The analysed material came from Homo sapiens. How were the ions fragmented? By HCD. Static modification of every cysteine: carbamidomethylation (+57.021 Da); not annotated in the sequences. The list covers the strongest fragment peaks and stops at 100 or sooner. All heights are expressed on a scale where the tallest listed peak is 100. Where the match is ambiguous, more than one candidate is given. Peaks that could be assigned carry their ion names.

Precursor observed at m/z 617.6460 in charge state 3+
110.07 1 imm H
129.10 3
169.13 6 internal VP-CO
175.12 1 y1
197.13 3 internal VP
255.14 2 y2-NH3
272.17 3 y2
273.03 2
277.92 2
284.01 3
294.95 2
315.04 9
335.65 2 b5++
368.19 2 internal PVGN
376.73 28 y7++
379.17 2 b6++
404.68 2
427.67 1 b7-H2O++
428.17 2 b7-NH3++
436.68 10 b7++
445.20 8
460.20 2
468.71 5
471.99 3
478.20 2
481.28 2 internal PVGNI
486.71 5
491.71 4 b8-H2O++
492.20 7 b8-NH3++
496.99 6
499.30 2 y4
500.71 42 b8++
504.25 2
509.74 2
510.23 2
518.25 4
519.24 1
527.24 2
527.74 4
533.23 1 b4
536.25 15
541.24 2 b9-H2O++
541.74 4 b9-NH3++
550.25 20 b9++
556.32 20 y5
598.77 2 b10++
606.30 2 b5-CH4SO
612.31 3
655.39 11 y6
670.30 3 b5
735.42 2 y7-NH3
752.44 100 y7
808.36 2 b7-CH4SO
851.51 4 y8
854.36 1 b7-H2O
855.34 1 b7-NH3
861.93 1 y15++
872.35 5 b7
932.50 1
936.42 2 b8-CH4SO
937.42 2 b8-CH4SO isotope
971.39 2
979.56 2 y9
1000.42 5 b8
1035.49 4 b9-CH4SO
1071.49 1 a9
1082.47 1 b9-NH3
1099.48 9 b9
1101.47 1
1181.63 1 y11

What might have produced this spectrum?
{"KM(+15.99)QEHSDQVPVGNIPR": 0.99}

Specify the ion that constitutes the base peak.
Identity of m/z 752.44: y7 - the last 7 residues (PVGNIPR), charge 1+.

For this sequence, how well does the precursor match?
Since the calculated m/z is 617.6441, the error works out to +3.1 ppm.

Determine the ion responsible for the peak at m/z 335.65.
The ion b5++ accounts for m/z 335.65: the first 5 residues (KMQEH), charge 2+.